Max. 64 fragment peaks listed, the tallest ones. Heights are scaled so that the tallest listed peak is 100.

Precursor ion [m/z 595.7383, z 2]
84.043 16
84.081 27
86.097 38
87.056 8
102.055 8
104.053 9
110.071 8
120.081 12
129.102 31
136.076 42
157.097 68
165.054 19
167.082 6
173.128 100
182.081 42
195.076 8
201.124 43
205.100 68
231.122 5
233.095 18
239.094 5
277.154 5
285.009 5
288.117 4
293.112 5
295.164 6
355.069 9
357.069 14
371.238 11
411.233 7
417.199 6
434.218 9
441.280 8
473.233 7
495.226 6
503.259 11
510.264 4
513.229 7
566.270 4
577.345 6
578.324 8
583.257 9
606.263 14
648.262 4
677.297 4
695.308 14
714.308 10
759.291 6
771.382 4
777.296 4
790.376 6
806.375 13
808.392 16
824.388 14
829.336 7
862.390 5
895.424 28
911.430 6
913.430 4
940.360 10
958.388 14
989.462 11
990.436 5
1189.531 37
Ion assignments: 182.081: y1 +Y | 714.308: y6 | 829.336: y7 +D | 958.388: y8 +E | 233.095: b2 +TM | 940.360: y8-H2O | 205.100: a2 | 84.043: imm. E-H2O | 84.081: imm. K-NH3 | 102.055: imm. E | 104.053: imm. M | 136.076: imm. Y
Putative IDs:
1) TMEDGKTMDY 90%
Modifications: none
Formula: C48H75N11O20S2
Precursor mass error: -0.9 ppm
Explained intensity: 28%
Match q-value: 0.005
Protein: DNA-directed RNA polymerase III subunit RPC3 (POLR3C, Q9BUI4)
Position in protein: 132-141
Protein's organism: Homo sapiens

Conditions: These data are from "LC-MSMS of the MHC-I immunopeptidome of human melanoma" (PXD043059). The origin of the sample is Homo sapiens. The experiment did not involve protease digestion of the sample. Source instrument: orbitrap.